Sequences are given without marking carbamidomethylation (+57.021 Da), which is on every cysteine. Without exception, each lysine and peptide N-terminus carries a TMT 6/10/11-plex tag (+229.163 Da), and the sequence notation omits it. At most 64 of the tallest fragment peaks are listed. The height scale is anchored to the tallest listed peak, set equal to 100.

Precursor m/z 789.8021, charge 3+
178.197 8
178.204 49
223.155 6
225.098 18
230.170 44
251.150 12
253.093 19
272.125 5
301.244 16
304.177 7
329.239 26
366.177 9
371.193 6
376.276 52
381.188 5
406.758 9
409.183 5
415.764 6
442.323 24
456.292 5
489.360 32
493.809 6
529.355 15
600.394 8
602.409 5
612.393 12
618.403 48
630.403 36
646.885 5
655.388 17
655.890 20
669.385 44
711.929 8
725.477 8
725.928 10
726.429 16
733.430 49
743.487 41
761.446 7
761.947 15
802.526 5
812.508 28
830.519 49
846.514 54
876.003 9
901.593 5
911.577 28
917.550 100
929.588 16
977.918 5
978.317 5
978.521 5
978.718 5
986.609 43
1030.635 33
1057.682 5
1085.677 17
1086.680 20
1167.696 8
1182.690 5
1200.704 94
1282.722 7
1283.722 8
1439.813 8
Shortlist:
1. VISTLSVGVDHLALDEIK | 99%
Modifications: only the fixed ones; Elemental formula: C101[13C]8H185N23[15N]2O32; Error: +0.8 ppm; Explained intensity: 85%; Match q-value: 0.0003; From protein: Glyoxylate reductase/hydroxypyruvate reductase (Grhpr, Q91Z53); Location: 77-94; Precursor neutral mass: 2366.384 Da
Explained peaks:
ion	m/z
HL-CO internal	223.155
DH-CO internal	225.098
intact tag	230.170
HL internal	251.150
DH internal	253.093
GVD internal	272.125
a1	301.244
b1	329.239
DHL internal	366.177
VGVD internal	371.193
y1	376.276
GVDH internal	409.183
b2	442.323
y2	489.360
b3	529.355
y3-H2O	600.394
a4	602.409
b4-H2O	612.393
y3	618.403
b4	630.403
b11++	669.385
b5-H2O	725.477
b12++	725.928
b12++ iso1	726.429
y4	733.430
b5	743.487
b13++	761.446
a6	802.526
b6-H2O	812.508
b6	830.519
y5	846.514
a7	901.593
b7-H2O	911.577
y6	917.550
b7	929.588
b8	986.609
y7	1030.635
a9	1057.682
b9	1085.677
b9 iso1	1086.680
y8	1167.696
b10-H2O	1182.690
b10	1200.704
y9	1282.722
y9 iso1	1283.722

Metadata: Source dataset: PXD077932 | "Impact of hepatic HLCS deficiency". Sample from Mus musculus. Proteins were proteolysed with trypsin. The spectra come from Orbitrap Fusion Lumos, and fragmentation was by HCD.